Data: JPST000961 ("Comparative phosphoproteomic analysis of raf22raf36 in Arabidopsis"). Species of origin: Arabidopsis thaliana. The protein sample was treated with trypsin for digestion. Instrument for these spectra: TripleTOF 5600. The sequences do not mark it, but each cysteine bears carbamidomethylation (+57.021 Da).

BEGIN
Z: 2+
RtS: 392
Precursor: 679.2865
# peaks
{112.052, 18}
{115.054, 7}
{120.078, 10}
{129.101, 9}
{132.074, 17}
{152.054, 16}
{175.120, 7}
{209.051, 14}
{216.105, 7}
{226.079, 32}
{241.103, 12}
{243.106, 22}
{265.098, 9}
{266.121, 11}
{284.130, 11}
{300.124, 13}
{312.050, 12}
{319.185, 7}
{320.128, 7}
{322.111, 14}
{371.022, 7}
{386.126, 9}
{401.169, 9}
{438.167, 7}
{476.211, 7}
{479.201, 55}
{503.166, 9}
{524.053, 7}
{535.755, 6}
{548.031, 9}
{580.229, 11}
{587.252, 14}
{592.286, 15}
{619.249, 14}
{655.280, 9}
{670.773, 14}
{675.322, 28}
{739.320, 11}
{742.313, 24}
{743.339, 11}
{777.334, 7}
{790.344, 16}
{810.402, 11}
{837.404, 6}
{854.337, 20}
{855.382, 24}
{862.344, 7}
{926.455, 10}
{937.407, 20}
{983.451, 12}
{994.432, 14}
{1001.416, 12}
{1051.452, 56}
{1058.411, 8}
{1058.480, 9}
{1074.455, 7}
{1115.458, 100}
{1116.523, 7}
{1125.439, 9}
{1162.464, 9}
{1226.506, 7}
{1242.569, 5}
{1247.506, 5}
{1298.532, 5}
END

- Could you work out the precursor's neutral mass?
  That works out to 1356.558 Da: (m/z − 1.00728) × 2.

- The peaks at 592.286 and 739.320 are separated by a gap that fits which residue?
  The match is methionine (M) with oxidation: gap 147.034, residue mass 147.035.

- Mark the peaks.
  175.120: y1; 479.201: y4; 592.286: y5; 739.320: y6; 854.337: y7; 1001.416: y8; 1115.458: y10; 243.106: b2; 619.249: b6; 675.322: y6-CH4SO; 790.344: y7-CH4SO; 994.432: y9-CH4SO; 226.079: b2-NH3; 862.344: b8-NH3; 670.773: p-NH3++; 120.078: immonium F

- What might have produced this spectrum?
  NQGGFDM[+15.9949]ICSGR (99%)